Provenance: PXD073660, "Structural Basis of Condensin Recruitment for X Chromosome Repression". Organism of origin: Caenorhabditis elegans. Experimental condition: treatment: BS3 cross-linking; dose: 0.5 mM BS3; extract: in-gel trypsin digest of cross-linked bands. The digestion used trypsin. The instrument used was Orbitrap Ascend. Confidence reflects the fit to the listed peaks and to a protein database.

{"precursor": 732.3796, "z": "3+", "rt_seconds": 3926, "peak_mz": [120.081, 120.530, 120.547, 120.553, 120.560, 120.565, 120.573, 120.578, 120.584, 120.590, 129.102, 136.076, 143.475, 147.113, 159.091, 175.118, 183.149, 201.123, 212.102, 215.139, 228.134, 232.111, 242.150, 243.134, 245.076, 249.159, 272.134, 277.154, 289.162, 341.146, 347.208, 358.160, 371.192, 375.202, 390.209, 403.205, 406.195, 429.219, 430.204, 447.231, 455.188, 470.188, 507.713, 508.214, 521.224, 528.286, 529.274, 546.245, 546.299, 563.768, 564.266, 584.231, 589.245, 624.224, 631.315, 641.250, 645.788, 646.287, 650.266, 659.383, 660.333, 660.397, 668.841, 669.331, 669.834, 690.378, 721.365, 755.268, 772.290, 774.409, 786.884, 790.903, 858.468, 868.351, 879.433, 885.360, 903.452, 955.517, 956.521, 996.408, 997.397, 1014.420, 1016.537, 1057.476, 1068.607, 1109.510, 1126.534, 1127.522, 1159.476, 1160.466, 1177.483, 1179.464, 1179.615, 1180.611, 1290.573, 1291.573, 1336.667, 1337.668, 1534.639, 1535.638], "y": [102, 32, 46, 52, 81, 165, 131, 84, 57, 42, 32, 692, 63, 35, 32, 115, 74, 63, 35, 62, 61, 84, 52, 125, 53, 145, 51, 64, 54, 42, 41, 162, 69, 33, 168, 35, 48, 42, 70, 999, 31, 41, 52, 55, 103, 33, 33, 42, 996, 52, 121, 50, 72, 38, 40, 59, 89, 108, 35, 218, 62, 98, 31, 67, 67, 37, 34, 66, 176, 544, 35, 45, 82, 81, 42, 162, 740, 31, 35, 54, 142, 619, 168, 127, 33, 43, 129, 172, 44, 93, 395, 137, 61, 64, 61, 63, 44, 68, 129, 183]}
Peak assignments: no ion series assigned
Proposed peptide: unknown
Neutral mass: 2194.117 Da